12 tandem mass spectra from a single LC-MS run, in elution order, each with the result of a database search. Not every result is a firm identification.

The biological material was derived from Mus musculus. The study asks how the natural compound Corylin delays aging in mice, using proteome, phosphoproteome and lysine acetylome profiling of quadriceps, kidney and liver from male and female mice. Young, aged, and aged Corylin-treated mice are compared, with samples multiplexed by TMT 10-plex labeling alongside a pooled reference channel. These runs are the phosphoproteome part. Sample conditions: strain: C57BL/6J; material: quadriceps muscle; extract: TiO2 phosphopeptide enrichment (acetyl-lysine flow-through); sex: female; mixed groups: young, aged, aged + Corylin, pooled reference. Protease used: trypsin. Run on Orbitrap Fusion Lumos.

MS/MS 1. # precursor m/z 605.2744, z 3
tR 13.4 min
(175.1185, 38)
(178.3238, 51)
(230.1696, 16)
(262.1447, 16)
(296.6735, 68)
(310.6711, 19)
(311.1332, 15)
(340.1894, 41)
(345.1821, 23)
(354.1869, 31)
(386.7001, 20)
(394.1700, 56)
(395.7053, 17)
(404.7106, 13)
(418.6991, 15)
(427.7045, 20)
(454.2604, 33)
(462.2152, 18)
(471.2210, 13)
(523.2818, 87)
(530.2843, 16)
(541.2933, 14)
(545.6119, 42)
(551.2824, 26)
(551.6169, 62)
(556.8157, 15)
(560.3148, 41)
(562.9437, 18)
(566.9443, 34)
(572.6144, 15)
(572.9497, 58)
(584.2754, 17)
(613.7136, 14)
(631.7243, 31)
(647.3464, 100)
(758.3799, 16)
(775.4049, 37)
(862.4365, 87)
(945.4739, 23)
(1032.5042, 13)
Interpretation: (tmt)-SHS(ph)PSM(ox)SQSGSQLR - probable, 90%; else (tmt)-S(ph)HSPSM(ox)SQSGSQLR - unlikely, 5%
Modifications: a TMT 6/10/11-plex tag on the N-terminus, phosphorylation on S3 and oxidation on M6 | Chemical formula: C66[13C]4H118N22[15N]O29PS | Intensity explained: 53% | Protein match: LIM domain only 7 (Lmo7, A0AAQ4VMW3) | Species: Mus musculus
What each peak is (first sequence):
- y6, 647.3464
- y8, 862.4365
- b3-H3PO4, 523.2818
- b5-H2O²⁺, 394.1700
- y5, 560.3148
- y1, 175.1185
- y7, 775.4049
- b2, 454.2604
- b5-H3PO4²⁺, 354.1869
- y9-CH4SO, 945.4739
- b6-H3PO4²⁺, 427.7045
- b4-H3PO4²⁺, 310.6711
- y7-NH3, 758.3799
- intact tag, 230.1696
- b3-H3PO4²⁺, 262.1447
- precursor-H3PO4³⁺, 572.6144
- b3²⁺, 311.1332
- b7-H3PO4²⁺, 471.2210
- y10-CH4SO, 1032.5042

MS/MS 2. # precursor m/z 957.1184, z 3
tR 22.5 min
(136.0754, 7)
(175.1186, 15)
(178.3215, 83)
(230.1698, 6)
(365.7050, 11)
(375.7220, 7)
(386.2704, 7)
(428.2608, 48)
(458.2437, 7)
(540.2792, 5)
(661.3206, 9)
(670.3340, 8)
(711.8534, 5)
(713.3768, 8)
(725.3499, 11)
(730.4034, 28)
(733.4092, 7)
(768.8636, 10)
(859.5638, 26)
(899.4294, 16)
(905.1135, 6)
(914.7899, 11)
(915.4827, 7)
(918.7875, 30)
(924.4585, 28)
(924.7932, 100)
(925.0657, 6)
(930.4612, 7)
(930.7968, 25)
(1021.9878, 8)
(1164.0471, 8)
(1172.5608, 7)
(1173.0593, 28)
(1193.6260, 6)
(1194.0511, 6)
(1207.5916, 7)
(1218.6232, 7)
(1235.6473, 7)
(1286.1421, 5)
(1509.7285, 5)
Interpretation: (tmt)-RAASDGQYENQSPEATSPRS(ph)PGVR - likely, 80%; else (tmt)-RAASDGQYENQSPEATS(ph)PRSPGVR - unlikely, 10%
Protein match: Tensin-1 (Tns1, E9Q0S6) | Species: Mus musculus
What each peak is (first sequence):
- y4, 428.2608
- precursor-H3PO4³⁺, 924.4585
- b5, 730.4034
- y1, 175.1186
- b11²⁺, 725.3499
- b5²⁺, 365.7050
- b12²⁺, 768.8636
- b10²⁺, 661.3206
- b5-NH3, 713.3768
- imm(Y), 136.0754
- b1, 386.2704
- b7²⁺, 458.2437
- b20-H3PO4²⁺, 1172.5608
- b9, 1207.5916
- y7-H3PO4²⁺, 375.7220
- b7, 915.4827
- y12-H3PO4, 1235.6473
- intact tag, 230.1698

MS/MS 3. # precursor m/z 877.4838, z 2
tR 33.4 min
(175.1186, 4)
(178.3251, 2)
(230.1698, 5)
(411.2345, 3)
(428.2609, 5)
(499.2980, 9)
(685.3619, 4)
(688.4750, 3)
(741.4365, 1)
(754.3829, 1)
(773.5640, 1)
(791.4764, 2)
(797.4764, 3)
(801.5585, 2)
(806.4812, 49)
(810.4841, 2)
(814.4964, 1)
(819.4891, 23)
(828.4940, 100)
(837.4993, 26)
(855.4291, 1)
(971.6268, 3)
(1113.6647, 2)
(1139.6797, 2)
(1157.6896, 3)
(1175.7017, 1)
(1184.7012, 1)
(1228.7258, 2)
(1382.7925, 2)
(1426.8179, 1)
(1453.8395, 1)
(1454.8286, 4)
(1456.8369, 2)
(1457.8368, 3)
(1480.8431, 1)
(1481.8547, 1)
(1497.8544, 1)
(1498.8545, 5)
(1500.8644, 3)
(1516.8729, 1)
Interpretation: (tmt)-TK(tmt)LTS(ph)GEAPGVR - probable, 85%; else (tmt)-TK(tmt)LT(ph)SGEAPGVR - unlikely, 15%
Modifications: a TMT 6/10/11-plex tag on the N-terminus, a TMT 6/10/11-plex tag on K2 and phosphorylation on S5 | Chemical formula: C67[13C]8H131N18[15N]2O25P | Intensity explained: 52% | Protein match: Titin (Ttn, A2ASS6) | Species: Mus musculus
What each peak is (first sequence):
- precursor-H3PO4²⁺, 828.4940
- y5, 499.2980
- y4, 428.2609
- intact tag, 230.1698
- y1, 175.1186
- y7, 685.3619
- y4-NH3, 411.2345
- b7-H3PO4, 1157.6896
- b5-H3PO4, 971.6268
- b2, 688.4750
- b3, 801.5585
- b8-H3PO4, 1228.7258
- b10-H3PO4, 1382.7925
- a3, 773.5640
- y9-H3PO4, 855.4291
- b11-H3PO4²⁺, 741.4365
- y8-H3PO4, 754.3829

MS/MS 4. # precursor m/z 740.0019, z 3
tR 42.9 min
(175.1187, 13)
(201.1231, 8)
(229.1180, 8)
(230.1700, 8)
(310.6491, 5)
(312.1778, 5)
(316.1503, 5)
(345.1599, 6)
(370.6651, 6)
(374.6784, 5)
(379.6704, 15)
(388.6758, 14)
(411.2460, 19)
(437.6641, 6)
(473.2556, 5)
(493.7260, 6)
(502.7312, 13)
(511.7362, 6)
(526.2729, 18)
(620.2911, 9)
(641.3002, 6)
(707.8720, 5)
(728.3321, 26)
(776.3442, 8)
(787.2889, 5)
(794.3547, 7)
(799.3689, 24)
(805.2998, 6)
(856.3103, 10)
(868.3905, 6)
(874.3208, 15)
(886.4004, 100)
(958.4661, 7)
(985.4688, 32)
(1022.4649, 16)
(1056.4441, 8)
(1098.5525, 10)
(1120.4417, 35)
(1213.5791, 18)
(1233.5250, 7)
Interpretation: (tmt)-S(ph)SSM(ox)SSIDLVSASDDVHR - unlikely, 35%; else (tmt)-SS(ph)SM(ox)SSIDLVSASDDVHR - unlikely, 30%; else (tmt)-SSS(ph)M(ox)SSIDLVSASDDVHR - unlikely, 30%
Protein match: Ceramide transfer protein (Cert1, Q9EQG9) | Species: Mus musculus
What each peak is (first sequence):
- y8, 886.4004
- b8, 1120.4417
- y9, 985.4688
- y6, 728.3321
- y7, 799.3689
- y3, 411.2460
- y4, 526.2729
- y11, 1213.5791
- b8-H3PO4, 1022.4649
- b6-H2O, 874.3208
- y1, 175.1187
- y10, 1098.5525
- b4-H3PO4, 620.2911
- internal SI, 201.1231
- intact tag, 230.1700
- internal ID, 229.1180
- b8-CH4SO, 1056.4441
- b9, 1233.5250
- b6-H3PO4, 794.3547
- y5, 641.3002
- y8-H2O, 868.3905
- b5, 805.2998
- internal SID, 316.1503
- b5-H2O, 787.2889
- b3-H3PO4, 473.2556
- y2, 312.1778

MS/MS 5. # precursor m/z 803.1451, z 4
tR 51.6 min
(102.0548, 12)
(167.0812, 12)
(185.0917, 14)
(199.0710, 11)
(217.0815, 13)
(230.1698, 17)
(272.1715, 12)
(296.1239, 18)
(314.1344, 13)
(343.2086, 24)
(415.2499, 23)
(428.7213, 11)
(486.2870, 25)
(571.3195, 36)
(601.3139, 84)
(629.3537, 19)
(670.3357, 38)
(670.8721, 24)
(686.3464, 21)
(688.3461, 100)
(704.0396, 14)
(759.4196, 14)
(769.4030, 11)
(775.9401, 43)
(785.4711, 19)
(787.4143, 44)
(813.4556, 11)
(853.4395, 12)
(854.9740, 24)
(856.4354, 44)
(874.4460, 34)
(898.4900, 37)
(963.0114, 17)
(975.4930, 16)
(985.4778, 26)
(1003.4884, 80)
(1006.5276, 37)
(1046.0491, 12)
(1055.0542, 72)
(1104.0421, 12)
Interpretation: (tmt)-NAADSVSEPSESTGPIT(ph)VK(tmt)DDVEAPR - confident, 98%
Modifications: a TMT 6/10/11-plex tag on the N-terminus, phosphorylation on T17 and a TMT 6/10/11-plex tag on K19 | Chemical formula: C126[13C]8H220N33[15N]2O53P | Intensity explained: 94% | Protein match: Titin (Ttn, A2ASS6) | Species: Mus musculus
What each peak is:
- b5, 688.3461
- b4, 601.3139
- b8, 1003.4884
- y18-H3PO4²⁺, 1055.0542
- b6, 787.4143
- b7-H2O, 856.4354
- y12-H3PO4²⁺, 775.9401
- b5-H2O, 670.3357
- y15-H3PO4²⁺, 898.4900
- y17-H3PO4²⁺, 1006.5276
- y5, 571.3195
- b7, 874.4460
- b8-H2O, 985.4778
- b3, 486.2870
- y14-H3PO4²⁺, 854.9740
- y3, 343.2086
- y10-H3PO4²⁺, 670.8721
- b2, 415.2499
- y6, 686.3464
- y9²⁺, 629.3537
- internal SEP-H2O, 296.1239
- y16-H3PO4²⁺, 963.0114
- intact tag, 230.1698
- a8, 975.4930
- a6, 759.4196
- internal PS, 185.0917
- internal SEP, 314.1344
- internal SE, 217.0815
- y13²⁺, 853.4395
- y2, 272.1715
- imm(E), 102.0548
- y18²⁺, 1104.0421
- internal PS-H2O, 167.0812
- b6-H2O, 769.4030
- internal SE-H2O, 199.0710

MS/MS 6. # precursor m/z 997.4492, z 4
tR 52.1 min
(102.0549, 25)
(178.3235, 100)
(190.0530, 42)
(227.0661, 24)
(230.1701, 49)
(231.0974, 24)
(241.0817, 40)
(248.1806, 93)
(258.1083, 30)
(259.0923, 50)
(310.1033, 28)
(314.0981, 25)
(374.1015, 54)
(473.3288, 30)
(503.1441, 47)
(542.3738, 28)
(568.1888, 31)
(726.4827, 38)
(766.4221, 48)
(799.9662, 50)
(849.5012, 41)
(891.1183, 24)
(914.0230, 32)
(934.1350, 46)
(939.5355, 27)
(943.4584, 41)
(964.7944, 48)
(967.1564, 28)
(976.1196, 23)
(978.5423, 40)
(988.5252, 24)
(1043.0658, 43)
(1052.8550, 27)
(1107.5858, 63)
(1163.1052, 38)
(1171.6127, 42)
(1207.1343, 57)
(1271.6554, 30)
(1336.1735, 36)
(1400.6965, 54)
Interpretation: (ac)-M(ox)S(ph)DEETEQVEEEAQEEEEVQEEEK(tmt)PRPK(tmt) - confident, 98%
Modifications: acetylation on the N-terminus, oxidation on M1, phosphorylation on S2, a TMT 6/10/11-plex tag on K24 and a TMT 6/10/11-plex tag on K28 | Chemical formula: C155[13C]8H259N38[15N]2O71PS | Intensity explained: 68% | Protein match: Troponin T, fast skeletal muscle (Tnnt3, A2A6J0) | Species: Mus musculus
What each peak is:
- y14²⁺, 1107.5858
- y16²⁺, 1207.1343
- b3-H3PO4, 374.1015
- y19²⁺, 1400.6965
- y9²⁺, 799.9662
- internal EE, 259.0923
- intact tag, 230.1701
- b4-H3PO4, 503.1441
- y19³⁺, 934.1350
- y13²⁺, 1043.0658
- b1, 190.0530
- y15²⁺, 1171.6127
- y10²⁺, 849.5012
- internal EE-H2O, 241.0817
- y12²⁺, 978.5423
- y15-NH3²⁺, 1163.1052
- y4, 726.4827
- y18²⁺, 1336.1735
- y11²⁺, 914.0230
- y17²⁺, 1271.6554
- y2, 473.3288
- internal EQ, 258.1083
- y5²⁺, 542.3738
- y20³⁺, 967.1564
- y22³⁺, 1052.8550
- imm(E), 102.0549
- y18³⁺, 891.1183
- internal ET, 231.0974

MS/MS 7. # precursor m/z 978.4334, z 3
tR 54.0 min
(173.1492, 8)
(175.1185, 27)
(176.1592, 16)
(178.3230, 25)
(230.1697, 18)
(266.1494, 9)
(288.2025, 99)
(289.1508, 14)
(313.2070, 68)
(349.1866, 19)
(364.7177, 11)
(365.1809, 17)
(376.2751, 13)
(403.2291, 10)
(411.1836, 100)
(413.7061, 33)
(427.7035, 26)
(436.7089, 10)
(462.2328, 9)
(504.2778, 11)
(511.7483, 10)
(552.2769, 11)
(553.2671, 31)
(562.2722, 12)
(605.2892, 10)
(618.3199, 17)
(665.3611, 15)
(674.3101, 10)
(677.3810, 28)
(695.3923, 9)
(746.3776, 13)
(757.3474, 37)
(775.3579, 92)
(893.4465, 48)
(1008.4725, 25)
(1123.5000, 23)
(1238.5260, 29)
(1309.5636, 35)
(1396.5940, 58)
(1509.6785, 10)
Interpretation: (tmt)-T(ph)PPS(ph)TPPATANLSADDDFQNTDLR - possible, 55%; else (tmt)-T(ph)PPST(ph)PPATANLSADDDFQNTDLR - possible, 40%
Protein match: Deoxynucleoside triphosphate triphosphohydrolase SAMHD1 (Samhd1, Q60710) | Species: Mus musculus
What each peak is (first sequence):
- b1, 411.1836
- y2, 288.2025
- b5-H3PO4, 775.3579
- y12, 1396.5940
- y7, 893.4465
- y11, 1309.5636
- y10, 1238.5260
- y1, 175.1185
- y8, 1008.4725
- y9, 1123.5000
- intact tag, 230.1697
- y6-NH3²⁺, 365.1809
- y5, 618.3199
- y6, 746.3776
- y4, 504.2778
- internal PPATAN, 552.2769
- b4-H3PO4, 674.3101
- y3, 403.2291
- y13, 1509.6785
- b3, 605.2892
- internal PPA, 266.1494

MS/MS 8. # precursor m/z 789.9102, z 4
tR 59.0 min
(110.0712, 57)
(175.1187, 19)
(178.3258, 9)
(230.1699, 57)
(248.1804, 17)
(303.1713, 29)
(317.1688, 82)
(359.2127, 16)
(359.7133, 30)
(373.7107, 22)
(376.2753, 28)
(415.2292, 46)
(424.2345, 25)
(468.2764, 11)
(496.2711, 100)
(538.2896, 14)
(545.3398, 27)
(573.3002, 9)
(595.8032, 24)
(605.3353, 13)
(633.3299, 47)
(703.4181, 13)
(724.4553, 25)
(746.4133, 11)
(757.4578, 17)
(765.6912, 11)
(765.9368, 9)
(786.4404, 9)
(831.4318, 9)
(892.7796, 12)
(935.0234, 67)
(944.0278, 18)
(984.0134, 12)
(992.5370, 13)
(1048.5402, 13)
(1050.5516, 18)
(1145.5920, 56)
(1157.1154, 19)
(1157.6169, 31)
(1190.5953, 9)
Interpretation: (tmt)-EHHITIDDPSLK(tmt)S(ph)PPSGFDSVIAR - probable, 95%
Modifications: a TMT 6/10/11-plex tag on the N-terminus, a TMT 6/10/11-plex tag on K12 and phosphorylation on S13 | Chemical formula: C131[13C]8H221N34[15N]2O45P | Intensity explained: 77% | Protein match: Protein mono-ADP-ribosyltransferase PARP3 (Parp3, Q3ULW8) | Species: Mus musculus
What each peak is:
- b2, 496.2711
- b3²⁺, 317.1688
- y16-H3PO4²⁺, 935.0234
- imm(H), 110.0712
- intact tag, 230.1699
- y11, 1145.5920
- b3, 633.3299
- b5-H2O²⁺, 415.2292
- y20-H3PO4²⁺+i, 1157.6169
- y5, 545.3398
- b5²⁺, 424.2345
- b8²⁺, 595.8032
- b4²⁺, 373.7107
- y20-H3PO4²⁺, 1157.1154
- y1, 175.1187
- b1, 359.2127
- b7²⁺, 538.2896
- y10, 1048.5402
- a3, 605.3353
- y17-H3PO4²⁺, 992.5370
- y16²⁺, 984.0134
- b4, 746.4133
- a2, 468.2764
- y11²⁺, 573.3002
- y13-H3PO4²⁺, 786.4404
- b8, 1190.5953

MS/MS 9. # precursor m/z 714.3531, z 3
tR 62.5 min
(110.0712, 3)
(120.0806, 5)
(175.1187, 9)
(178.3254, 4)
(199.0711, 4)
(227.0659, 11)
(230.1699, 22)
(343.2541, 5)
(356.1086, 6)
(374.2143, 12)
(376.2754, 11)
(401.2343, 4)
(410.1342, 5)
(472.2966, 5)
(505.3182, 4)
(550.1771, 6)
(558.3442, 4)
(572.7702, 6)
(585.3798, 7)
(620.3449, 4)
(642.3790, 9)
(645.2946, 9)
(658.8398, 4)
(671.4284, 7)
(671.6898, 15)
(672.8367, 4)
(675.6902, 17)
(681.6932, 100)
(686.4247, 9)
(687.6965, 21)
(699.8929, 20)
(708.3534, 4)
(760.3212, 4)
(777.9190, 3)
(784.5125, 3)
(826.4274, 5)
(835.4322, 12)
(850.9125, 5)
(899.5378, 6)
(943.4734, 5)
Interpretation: (tmt)-LTGGLLDRLDDSS(ph)DQAR - possible, 55%; else (tmt)-LTGGLLDRLDDS(ph)SDQAR - possible, 40%
Protein match: Ankyrin-3 (Ank3, G5E8K5) | Species: Mus musculus
What each peak is (first sequence):
- precursor-H3PO4³⁺, 681.6932
- intact tag, 230.1699
- b11²⁺, 699.8929
- y3, 374.2143
- b14-H3PO4²⁺, 835.4322
- y6-H3PO4, 645.2946
- y1, 175.1187
- b10²⁺, 642.3790
- b5, 671.4284
- b7, 899.5378
- y10-H3PO4²⁺, 572.7702
- b1, 343.2541
- y16-H3PO4²⁺, 850.9125
- b4, 558.3442
- precursor-H2O³⁺, 708.3534
- y7-H3PO4, 760.3212
- b6, 784.5125
- b13-H3PO4²⁺, 777.9190

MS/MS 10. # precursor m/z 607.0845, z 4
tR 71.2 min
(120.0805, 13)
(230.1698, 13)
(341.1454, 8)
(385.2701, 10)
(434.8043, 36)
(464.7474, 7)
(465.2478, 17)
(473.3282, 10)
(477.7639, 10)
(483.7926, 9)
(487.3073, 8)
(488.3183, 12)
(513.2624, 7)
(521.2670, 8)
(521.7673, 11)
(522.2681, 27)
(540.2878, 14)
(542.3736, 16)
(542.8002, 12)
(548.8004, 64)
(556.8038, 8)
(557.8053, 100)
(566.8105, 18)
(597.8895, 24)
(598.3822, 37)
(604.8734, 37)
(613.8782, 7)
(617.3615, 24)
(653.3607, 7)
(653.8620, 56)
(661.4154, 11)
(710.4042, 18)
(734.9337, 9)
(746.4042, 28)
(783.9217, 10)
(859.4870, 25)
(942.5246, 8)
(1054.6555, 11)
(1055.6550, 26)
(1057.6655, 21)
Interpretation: (tmt)-K(tmt)LS(ph)VPQDLM(ox)IEELSLR - confident, 99%
Modifications: a TMT 6/10/11-plex tag on the N-terminus, a TMT 6/10/11-plex tag on K1, phosphorylation on S3 and oxidation on M9 | Chemical formula: C98[13C]8H184N23[15N]2O34PS | Intensity explained: 39% | Protein match: Myozenin-3 (Myoz3, Q8R4E4) | Species: Mus musculus
What each peak is:
- b7²⁺, 653.8620
- b7-H3PO4²⁺, 604.8734
- b4-H3PO4²⁺, 434.8043
- y6, 746.4042
- y7, 859.4870
- y5, 617.3615
- b8²⁺, 710.4042
- intact tag, 230.1698
- y4, 488.3183
- b8-H3PO4²⁺, 661.4154
- b9²⁺, 783.9217
- b3-H3PO4²⁺, 385.2701
- b9-H3PO4²⁺, 734.9337
- b4²⁺, 483.7926
- internal PQD, 341.1454
- y8-CH4SO, 942.5246

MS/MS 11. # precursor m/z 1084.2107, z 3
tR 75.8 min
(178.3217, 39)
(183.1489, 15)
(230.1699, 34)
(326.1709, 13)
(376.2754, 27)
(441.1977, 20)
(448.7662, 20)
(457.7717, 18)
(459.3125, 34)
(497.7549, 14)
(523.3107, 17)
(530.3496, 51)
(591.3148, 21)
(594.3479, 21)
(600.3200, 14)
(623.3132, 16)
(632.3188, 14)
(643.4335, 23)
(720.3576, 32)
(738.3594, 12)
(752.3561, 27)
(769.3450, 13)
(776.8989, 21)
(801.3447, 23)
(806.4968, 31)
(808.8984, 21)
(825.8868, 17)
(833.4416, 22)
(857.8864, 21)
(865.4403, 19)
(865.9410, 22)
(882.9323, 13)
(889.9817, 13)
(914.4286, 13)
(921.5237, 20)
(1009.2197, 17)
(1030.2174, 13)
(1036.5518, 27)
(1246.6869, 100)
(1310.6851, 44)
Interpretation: (tmt)-RRS(ph)LGDM(ox)SDEELLLPIDDYLAM(ox)K(tmt) - likely, 75%; else (tmt)-RRSLGDM(ox)S(ph)DEELLLPIDDYLAM(ox)K(tmt) - unlikely, 15%
Protein match: Titin (Ttn, A2ASS6) | Species: Mus musculus
What each peak is (first sequence):
- y9-CH4SO, 1246.6869
- y3-CH4SO, 530.3496
- y9, 1310.6851
- y2-CH4SO, 459.3125
- intact tag, 230.1699
- y5-CH4SO, 806.4968
- y1, 376.2754
- b11-H3PO4²⁺, 752.3561
- y7-CH4SO, 1036.5518
- y4-CH4SO, 643.4335
- b11²⁺, 801.3447
- b13-H3PO4²⁺+i, 865.9410
- y3, 594.3479
- b12-H3PO4²⁺, 808.8984
- b12²⁺, 857.8864
- b6-H3PO4²⁺, 448.7662
- y6-CH4SO, 921.5237
- internal PIDD, 441.1977
- b13-H3PO4²⁺, 865.4403
- y2, 523.3107
- b9-H3PO4²⁺, 623.3132
- b6²⁺, 497.7549
- internal PID, 326.1709
- b13²⁺, 914.4286

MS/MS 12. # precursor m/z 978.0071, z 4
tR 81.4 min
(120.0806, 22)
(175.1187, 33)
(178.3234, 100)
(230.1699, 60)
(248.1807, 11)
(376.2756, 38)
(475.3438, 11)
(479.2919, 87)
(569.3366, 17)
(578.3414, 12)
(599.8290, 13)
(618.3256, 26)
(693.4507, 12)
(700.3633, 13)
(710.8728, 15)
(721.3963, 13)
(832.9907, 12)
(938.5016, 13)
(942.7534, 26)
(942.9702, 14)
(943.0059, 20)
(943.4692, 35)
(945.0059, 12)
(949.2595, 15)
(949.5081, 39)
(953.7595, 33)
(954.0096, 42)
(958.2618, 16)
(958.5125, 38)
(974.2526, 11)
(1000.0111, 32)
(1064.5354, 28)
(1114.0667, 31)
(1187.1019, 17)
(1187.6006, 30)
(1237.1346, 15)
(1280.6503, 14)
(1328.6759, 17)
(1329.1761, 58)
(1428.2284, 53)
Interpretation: (tmt)-AEK(tmt)TS(ph)PTPSVFVELGEEELEAVTARPEAVER - possible, 50%; else (tmt)-AEK(tmt)T(ph)SPTPSVFVELGEEELEAVTARPEAVER - unlikely, 5%
What each peak is (first sequence):
- b5-H3PO4²⁺, 479.2919
- intact tag, 230.1699
- y1, 175.1187
- y21²⁺+i, 1187.6006
- b7-H2O²⁺, 618.3256
- imm(F), 120.0806
- y21²⁺, 1187.1019
- y24²⁺, 1328.6759
- y17²⁺, 942.9702
- y11²⁺, 599.8290
- y6, 700.3633
- b7-H3PO4²⁺, 578.3414